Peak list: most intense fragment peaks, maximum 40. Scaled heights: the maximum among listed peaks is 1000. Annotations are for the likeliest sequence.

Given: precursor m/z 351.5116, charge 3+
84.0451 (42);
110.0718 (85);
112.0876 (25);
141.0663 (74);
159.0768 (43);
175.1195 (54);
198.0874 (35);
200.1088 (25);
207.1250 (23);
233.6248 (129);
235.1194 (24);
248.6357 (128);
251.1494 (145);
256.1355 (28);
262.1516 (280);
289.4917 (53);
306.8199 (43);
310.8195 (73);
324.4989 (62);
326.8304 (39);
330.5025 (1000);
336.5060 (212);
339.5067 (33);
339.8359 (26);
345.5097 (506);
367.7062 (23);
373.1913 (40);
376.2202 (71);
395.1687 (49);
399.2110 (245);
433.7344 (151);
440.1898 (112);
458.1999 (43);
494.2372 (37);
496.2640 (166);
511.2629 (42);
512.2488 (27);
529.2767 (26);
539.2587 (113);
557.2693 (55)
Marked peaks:
  175.1195 y1
  262.1516 y2
  399.2110 y3
  200.1088 y3(2+)
  496.2640 y4
  248.6357 y4(2+)
  376.2202 y6(2+)
  251.1494 y6(3+)
  433.7344 y7(2+)
  289.4917 y7(3+)
  458.1999 b3
  557.2693 b4
  367.7062 y6-NH3(2+)
  440.1898 b3-H2O
  539.2587 b4-H2O
  159.0768 a1
  529.2767 a4
  345.5097 p-H2O(3+)
  207.1250 int(PH-CO)
  235.1194 int(PH)
  84.0451 immonium E-H2O
  110.0718 immonium H
  112.0876 immonium R-NH3
Proposed sequence: [Carbamidomethyl]-EDRVPHSR
Confidence: favoured, 70%
Other contenders: E[Carbamidomethyl]DRVPHSR - outside chance, 20%
Same sequence; the site is what is uncertain.
Source protein: Fibronectin (FN1, P02751); Organism: Homo sapiens; Precursor neutral mass: 1051.513 Da

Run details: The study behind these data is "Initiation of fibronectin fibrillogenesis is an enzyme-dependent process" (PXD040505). Species sampled: Homo sapiens. Enzyme used for proteolysis: trypsin. The technique used to fragment the peptides was HCD.